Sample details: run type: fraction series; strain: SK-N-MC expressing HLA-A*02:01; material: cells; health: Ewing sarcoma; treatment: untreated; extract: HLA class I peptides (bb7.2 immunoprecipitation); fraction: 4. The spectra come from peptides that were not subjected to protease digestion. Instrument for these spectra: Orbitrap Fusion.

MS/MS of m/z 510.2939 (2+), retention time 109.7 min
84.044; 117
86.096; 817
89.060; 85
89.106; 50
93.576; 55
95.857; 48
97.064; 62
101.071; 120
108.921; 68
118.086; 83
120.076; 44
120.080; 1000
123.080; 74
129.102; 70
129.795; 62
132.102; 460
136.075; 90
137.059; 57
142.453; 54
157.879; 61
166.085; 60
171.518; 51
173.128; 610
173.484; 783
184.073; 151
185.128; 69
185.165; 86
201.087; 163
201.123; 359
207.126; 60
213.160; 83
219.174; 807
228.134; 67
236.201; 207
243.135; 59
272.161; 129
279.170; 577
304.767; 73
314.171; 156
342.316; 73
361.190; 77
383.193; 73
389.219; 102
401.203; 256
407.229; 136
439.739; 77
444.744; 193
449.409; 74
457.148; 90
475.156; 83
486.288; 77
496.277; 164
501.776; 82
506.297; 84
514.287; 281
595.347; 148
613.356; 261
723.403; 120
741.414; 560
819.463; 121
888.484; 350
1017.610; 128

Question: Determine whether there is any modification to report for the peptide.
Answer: Negative.

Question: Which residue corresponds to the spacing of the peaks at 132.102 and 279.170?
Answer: gap=147.068; residue=phenylalanine (F); residue mass=147.068

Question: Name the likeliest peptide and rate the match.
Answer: TVAELVQFL
How sure: near certain

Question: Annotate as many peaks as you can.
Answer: 132.102 y1+ +L | 279.170 y2+ +F | 407.229 y3+ +Q | 506.297 y4+ +V | 819.463 y7+ +AEL | 201.123 b2+ +TV | 272.161 b3+ +A | 401.203 b4+ +E | 514.287 b5+ +L | 613.356 b6+ +V | 741.414 b7+ +Q | 888.484 b8+ +F | 389.219 y3-H2O+ | 383.193 b4-H2O+ | 496.277 b5-H2O+ | 595.347 b6-H2O+ | 723.403 b7-H2O+ | 173.128 a2+ | 501.776 prec-NH3++ | 185.165 internal-LV-CO | 201.087 internal-AE | 213.160 internal-LV | 228.134 internal-VQ | 243.135 internal-EL | 314.171 internal-AEL | 84.044 immonium E-H2O | 86.096 immonium L/I | 101.071 immonium Q | 120.080 immonium F

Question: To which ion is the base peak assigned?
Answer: m/z 120.080 represents immonium F, namely the immonium ion of phenylalanine.